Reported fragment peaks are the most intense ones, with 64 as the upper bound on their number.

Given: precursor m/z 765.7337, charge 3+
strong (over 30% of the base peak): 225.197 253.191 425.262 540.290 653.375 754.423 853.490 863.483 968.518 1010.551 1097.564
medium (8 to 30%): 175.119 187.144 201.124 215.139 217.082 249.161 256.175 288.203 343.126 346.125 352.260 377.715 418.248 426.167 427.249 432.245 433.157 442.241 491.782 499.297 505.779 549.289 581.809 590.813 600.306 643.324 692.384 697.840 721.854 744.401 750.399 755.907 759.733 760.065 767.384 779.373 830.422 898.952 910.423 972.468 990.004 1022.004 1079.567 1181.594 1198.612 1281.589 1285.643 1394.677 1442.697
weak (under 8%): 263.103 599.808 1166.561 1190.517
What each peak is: y6 at 754.423, y4 at 540.290, a2 at 225.197, y8 at 968.518, b2 at 253.191, y5 at 653.375, y7 at 853.490, b9 at 1010.551, y3 at 425.262, b8 at 863.483, b13++ at 721.854, prec-CH4SO+++ at 744.401, y16++ at 898.952, y18++ at 1022.004, b13 at 1442.697, y17++ at 972.468, y1 at 175.119, b8++ at 432.245, y6++ at 377.715, y11 at 1285.643, y7++ at 427.249, y2 at 288.203, b3 at 352.260, TL-CO internal at 187.144, prec-H2O+++ iso1 at 760.065, b10-H2O at 1079.567, y15++ at 830.422, TL internal at 215.139, y18-CH4SO++ at 990.004, b4 at 499.297, y7-H2O++ at 418.248, STED internal at 433.157, b9++ at 505.779, b7 at 750.399, y11++ at 643.324, VT internal at 201.124, b11-H2O++ at 590.813, prec-H2O+++ at 759.733, TED internal at 346.125
Sequences that fit: {"[Delta:H(2)C(2)]-ILVM[Oxidation]HGGLFSTEDVTLDHIR": 0.90}
Modified residues: an acetaldehyde adduct on the N-terminus and oxidation on M4 | Calculated monoisotopic mass: 2294.1729 Da | Error: +2.8 ppm | Intensity explained: 74% | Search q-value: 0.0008 | From protein: protein-serine/threonine phosphatase (PpD3, Q9VH81) | Neutral mass: 2294.179 Da | Order not shown by the fragments: I1-L2, S10-E12

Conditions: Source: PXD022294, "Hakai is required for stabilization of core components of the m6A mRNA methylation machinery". Organism of origin: Drosophila melanogaster. Sample details: strain: S2R+; material: cells; silac mix: Hakai knockdown (heavy) vs lacZ control knockdown (light), forward. Digestion of the proteins employed trypsin. The spectra come from Q Exactive Plus, and fragmentation was by HCD.